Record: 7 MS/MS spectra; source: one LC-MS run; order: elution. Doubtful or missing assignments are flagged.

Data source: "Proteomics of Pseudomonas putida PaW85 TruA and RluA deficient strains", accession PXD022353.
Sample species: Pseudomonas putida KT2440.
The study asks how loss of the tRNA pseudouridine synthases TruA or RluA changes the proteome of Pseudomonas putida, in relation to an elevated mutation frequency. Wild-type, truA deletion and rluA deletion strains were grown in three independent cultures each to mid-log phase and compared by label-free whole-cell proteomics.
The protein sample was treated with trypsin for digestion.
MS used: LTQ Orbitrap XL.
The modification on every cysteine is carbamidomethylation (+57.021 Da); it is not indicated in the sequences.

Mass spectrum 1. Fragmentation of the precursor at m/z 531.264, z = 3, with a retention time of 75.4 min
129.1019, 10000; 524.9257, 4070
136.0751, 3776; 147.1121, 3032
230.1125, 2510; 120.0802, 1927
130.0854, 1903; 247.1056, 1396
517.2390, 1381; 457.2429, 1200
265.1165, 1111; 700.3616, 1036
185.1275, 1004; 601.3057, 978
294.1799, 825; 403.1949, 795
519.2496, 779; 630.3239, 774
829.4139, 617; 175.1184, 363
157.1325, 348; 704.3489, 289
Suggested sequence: EYKNINEDKYFK picked at isotope +1 (confidence 90%)
PTMs: none
Observed mass: 1590.770 Da (M+1 peak)
Order taken from the database: E1-E7, D8-K9
Fragment matches:
129.1019, 10000 y1-H2O; 524.9257, 4070 parent-H2O 3+
136.0751, 3776 imm Y; 147.1121, 3032 y1
230.1125, 2510 ?; 120.0802, 1927 imm F
130.0854, 1903 y1-NH3; 247.1056, 1396 ?
517.2390, 1381 b4-H2O; 457.2429, 1200 y3
265.1165, 1111 a2; 700.3616, 1036 y5
185.1275, 1004 ?; 601.3057, 978 ?
294.1799, 825 y2; 403.1949, 795 b3-H2O
519.2496, 779 ?; 630.3239, 774 b5-H2O
829.4139, 617 ?; 175.1184, 363 ?
157.1325, 348 ?; 704.3489, 289 ?

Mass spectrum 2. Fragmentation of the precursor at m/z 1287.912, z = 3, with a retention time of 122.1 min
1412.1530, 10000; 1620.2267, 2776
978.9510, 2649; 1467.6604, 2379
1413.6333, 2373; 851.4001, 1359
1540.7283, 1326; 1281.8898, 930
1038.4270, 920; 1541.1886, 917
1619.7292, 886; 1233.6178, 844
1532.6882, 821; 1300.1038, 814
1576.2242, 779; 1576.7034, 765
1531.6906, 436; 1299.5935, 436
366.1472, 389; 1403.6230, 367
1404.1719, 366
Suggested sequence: MYAEQSAEQPQGGAQQAEPEAKHDDVVDAEFEEVK picked at isotope +1 (confidence 90%)
PTMs: none
Observed mass: 3860.714 Da (M+1 peak)
Order taken from the database: M1-A3, E4-Q5, E8-Q9, P10-Q11, G12-E18, P19-K22, H23-D28, E30-K35
Fragment matches:
1412.1530, 10000 y26 2+; 1620.2267, 2776 y30 2+ 13C
978.9510, 2649 y17 2+; 1467.6604, 2379 y27-NH3 2+
1413.6333, 2373 ?; 851.4001, 1359 y7
1540.7283, 1326 y28 2+; 1281.8898, 930 parent-NH3 3+
1038.4270, 920 b9; 1541.1886, 917 b29 2+
1619.7292, 886 y30 2+; 1233.6178, 844 ?
1532.6882, 821 b29-NH3 2+; 1300.1038, 814 y24 2+ 13C
1576.2242, 779 y29 2+; 1576.7034, 765 ?
1531.6906, 436 y13; 1299.5935, 436 y24 2+
366.1472, 389 b3; 1403.6230, 367 y26-NH3 2+
1404.1719, 366 ?

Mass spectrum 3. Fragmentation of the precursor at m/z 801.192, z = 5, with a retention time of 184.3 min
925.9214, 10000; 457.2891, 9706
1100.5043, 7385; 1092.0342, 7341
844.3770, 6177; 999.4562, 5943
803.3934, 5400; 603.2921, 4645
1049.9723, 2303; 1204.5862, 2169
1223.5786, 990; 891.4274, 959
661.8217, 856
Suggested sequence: RLGNEGYTFANVN[Deamidated]GVPQPNDQDHTVDIMFVVDPGKR picked at isotope +1 (confidence 40%); or RLGNEGYTFANVNGVPQPNDQDHTVDIMFVVDPGKR picked at isotope +2 (confidence 15%)
Either deamidation, or the instrument picked a heavier isotope.
Observed mass: 4000.924 Da (M+1 peak)
Fragment matches, assuming the first:
925.9214, 10000 ?; 457.2891, 9706 y4
1100.5043, 7385 ?; 1092.0342, 7341 y19 2+
844.3770, 6177 ?; 999.4562, 5943 ?
803.3934, 5400 y21 3+; 603.2921, 4645 b11-H2O 2+
1049.9723, 2303 ?; 1204.5862, 2169 y21 2+
1223.5786, 990 b11; 891.4274, 959 b8
661.8217, 856 b12 2+

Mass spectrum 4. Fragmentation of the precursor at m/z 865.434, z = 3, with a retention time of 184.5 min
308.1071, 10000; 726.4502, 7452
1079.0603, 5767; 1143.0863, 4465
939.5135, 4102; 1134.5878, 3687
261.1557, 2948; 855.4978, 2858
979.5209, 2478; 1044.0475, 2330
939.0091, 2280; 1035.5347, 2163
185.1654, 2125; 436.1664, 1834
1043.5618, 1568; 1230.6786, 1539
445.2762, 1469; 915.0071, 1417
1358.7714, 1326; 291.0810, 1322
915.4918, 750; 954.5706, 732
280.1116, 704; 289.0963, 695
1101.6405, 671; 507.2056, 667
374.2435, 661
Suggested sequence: FCQAQEGNEAVKEFVEPLAAINK picked at isotope +2 (confidence 50%); or FCQAQEGNEAVKEFVEPLAALNK picked at isotope +2 (confidence 50%)
These differ only by I and L, which have the same mass.
Observed mass: 2593.280 Da (M+2 peak)
Fragment matches, assuming the first:
308.1071, 10000 b2; 726.4502, 7452 y7
1079.0603, 5767 y20 2+; 1143.0863, 4465 y21 2+
939.5135, 4102 ?; 1134.5878, 3687 y21-NH3 2+
261.1557, 2948 y2; 855.4978, 2858 y8
979.5209, 2478 y18 2+; 1044.0475, 2330 ?
939.0091, 2280 ?; 1035.5347, 2163 ?
185.1654, 2125 ?; 436.1664, 1834 b3
1043.5618, 1568 y19 2+; 1230.6786, 1539 y11
445.2762, 1469 y4; 915.0071, 1417 y17 2+
1358.7714, 1326 y12; 291.0810, 1322 ?
915.4918, 750 ?; 954.5706, 732 y9
280.1116, 704 a2; 289.0963, 695 int. CQ
1101.6405, 671 y10; 507.2056, 667 b4
374.2435, 661 y3

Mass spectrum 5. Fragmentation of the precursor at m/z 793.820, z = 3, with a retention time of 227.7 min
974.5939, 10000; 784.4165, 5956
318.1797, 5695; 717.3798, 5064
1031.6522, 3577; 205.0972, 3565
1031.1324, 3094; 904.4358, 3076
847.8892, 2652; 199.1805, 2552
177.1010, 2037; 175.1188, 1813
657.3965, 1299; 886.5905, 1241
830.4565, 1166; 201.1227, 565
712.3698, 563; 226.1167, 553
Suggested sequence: GFLIGSIIAHQLNKPLILFRK picked at isotope +1 (confidence 60%)
Observed mass: 2378.438 Da (M+1 peak)
Fragment matches:
974.5939, 10000 y17 2+; 784.4165, 5956 ?
318.1797, 5695 b3; 717.3798, 5064 ?
1031.6522, 3577 ?; 205.0972, 3565 b2
1031.1324, 3094 y18 2+; 904.4358, 3076 ?
847.8892, 2652 ?; 199.1805, 2552 ?
177.1010, 2037 a2; 175.1188, 1813 ?
657.3965, 1299 ?; 886.5905, 1241 y7
830.4565, 1166 ?; 201.1227, 565 int. SI
712.3698, 563 ?; 226.1167, 553 ?

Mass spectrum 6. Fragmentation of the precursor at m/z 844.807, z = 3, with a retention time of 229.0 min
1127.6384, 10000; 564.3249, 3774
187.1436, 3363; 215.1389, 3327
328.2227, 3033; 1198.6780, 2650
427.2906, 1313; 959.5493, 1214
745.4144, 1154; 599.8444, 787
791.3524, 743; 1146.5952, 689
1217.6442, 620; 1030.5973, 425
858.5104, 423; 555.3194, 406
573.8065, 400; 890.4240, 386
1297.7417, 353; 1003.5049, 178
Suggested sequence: TILVVAEHENGAVAPATLNTVAAAAK picked at isotope +1 (confidence 45%); or TILVVAEHTN[Deamidated]AALAPATLNTVAAAAK (confidence 30%); or TILVVAEHTNAALAPATLNTVAAAAK picked at isotope +1 (confidence 15%)
Observed mass: 2531.399 Da (M+1 peak)
Fragment matches, assuming the first:
1127.6384, 10000 y12; 564.3249, 3774 y12 2+
187.1436, 3363 a2; 215.1389, 3327 b2
328.2227, 3033 b3; 1198.6780, 2650 y13
427.2906, 1313 b4; 959.5493, 1214 y10
745.4144, 1154 y8; 599.8444, 787 y13 2+
791.3524, 743 ?; 1146.5952, 689 ?
1217.6442, 620 ?; 1030.5973, 425 y11
858.5104, 423 y9; 555.3194, 406 y12-H2O 2+
573.8065, 400 ?; 890.4240, 386 ?
1297.7417, 353 y14; 1003.5049, 178 y21 2+

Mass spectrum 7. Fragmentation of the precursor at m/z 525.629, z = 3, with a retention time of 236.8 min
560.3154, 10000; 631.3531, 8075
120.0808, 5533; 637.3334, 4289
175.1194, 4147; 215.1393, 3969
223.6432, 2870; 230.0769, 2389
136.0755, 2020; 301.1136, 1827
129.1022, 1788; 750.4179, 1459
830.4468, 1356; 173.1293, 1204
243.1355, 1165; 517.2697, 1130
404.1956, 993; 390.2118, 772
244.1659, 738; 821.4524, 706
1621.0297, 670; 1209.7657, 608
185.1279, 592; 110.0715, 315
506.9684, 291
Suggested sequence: QFQLIEAIAGLSQR picked at isotope +1 (confidence 99%)
PTMs: none
Observed mass: 1573.865 Da (M+1 peak)
Order taken from the database: Q1-Q3, I5-A7, G10-L11, S12-Q13
Fragment matches:
560.3154, 10000 y5; 631.3531, 8075 y6
120.0808, 5533 imm F; 637.3334, 4289 ?
175.1194, 4147 y1; 215.1393, 3969 int. IE-CO
223.6432, 2870 ?; 230.0769, 2389 ?
136.0755, 2020 ?; 301.1136, 1827 ?
129.1022, 1788 ?; 750.4179, 1459 ?
830.4468, 1356 b7; 173.1293, 1204 ?
243.1355, 1165 int. IE; 517.2697, 1130 b4
404.1956, 993 b3; 390.2118, 772 y3
244.1659, 738 ?; 821.4524, 706 ?
1621.0297, 670 ?; 1209.7657, 608 ?
185.1279, 592 int. AI; 110.0715, 315 ?
506.9684, 291 ?